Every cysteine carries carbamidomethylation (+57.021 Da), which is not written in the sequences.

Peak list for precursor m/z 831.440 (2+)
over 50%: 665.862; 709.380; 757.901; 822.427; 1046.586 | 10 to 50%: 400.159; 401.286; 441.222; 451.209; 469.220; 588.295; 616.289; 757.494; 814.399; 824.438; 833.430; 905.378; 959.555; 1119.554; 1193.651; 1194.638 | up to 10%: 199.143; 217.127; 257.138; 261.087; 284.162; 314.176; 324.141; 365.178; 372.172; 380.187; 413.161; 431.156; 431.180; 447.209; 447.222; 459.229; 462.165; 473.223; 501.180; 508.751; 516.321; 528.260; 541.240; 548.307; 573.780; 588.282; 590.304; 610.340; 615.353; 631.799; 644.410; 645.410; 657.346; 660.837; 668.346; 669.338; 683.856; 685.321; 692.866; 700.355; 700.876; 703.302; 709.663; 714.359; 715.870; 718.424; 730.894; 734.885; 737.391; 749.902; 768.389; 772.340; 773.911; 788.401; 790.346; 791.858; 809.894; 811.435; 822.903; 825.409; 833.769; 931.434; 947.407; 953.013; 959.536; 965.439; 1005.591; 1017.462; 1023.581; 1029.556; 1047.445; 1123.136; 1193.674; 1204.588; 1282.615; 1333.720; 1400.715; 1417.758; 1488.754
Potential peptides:
1. FPSHFSSDLKDILR, weak, 50%
2. FPSHFSSDLKDLLR, weak, 50%
Ion assignments, assuming the first:
* 401.286 = y3 +ILR
* 516.321 = y4 +D
* 644.410 = y5 +K
* 757.494 = y6 +L
* 959.555 = y8 +SD
* 1046.586 = y9 +S
* 1193.651 = y10 +F
* 665.862 = y11++ +H
* 1417.758 = y12 +S
* 709.380 = y12++
* 757.901 = y13++ +P
* 469.220 = b4
* 616.289 = b5 +F
* 790.346 = b7 +SS
* 905.378 = b8 +D
* 573.780 = b10++ +LK
* 1029.556 = y9-NH3
* 657.346 = y11-NH3++
* 1400.715 = y12-NH3
* 451.209 = b4-H2O
* 685.321 = b6-H2O
* 772.340 = b7-H2O
* 441.222 = a4
* 588.295 = a5
* 822.427 = p-H2O++

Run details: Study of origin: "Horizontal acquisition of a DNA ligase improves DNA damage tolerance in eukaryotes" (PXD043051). Sample organism: Adineta vaga. Sample conditions: material: whole animal soluble protein extract. Enzymatic digestion was performed using trypsin. Measurements were performed with timsTOF Pro as the instrument.